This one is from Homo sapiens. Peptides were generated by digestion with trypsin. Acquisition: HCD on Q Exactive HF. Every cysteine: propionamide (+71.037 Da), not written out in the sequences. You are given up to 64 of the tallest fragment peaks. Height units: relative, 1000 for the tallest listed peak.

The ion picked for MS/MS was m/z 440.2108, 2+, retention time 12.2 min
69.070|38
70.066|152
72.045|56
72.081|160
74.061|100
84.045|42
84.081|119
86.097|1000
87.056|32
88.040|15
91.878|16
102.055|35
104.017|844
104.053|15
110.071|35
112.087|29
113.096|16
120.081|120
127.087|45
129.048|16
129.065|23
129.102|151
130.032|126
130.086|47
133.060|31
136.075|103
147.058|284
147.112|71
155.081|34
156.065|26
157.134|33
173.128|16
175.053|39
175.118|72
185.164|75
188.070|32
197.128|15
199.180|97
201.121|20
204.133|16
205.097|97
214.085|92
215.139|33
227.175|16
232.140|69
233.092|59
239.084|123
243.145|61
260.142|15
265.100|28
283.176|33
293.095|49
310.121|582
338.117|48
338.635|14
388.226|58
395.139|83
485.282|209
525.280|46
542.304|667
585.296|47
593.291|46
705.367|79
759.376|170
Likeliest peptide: CYGPGVGR
Chance of being right: 0.99
Elemental formula: C37H58N12O11S; Precursor mass error: +0.2 ppm; Explained intensity: 39%; Cleavages seen: 6 of 7; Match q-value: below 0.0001; Organism: Homo sapiens; Stretches of unproven order: G5-V6
Matched peaks: 70.066 = P immonium, 72.081 = V immonium, 112.087 = R-NH3 immonium, 136.075 = Y immonium, 147.058 = a1+, 175.118 = y1+, 232.140 = y2+, 243.145 = y5++, 310.121 = a2+, 338.117 = b2+, 388.226 = y4+, 395.139 = b3+, 485.282 = y5+, 525.280 = y6-NH3+, 542.304 = y6+, 705.367 = y7+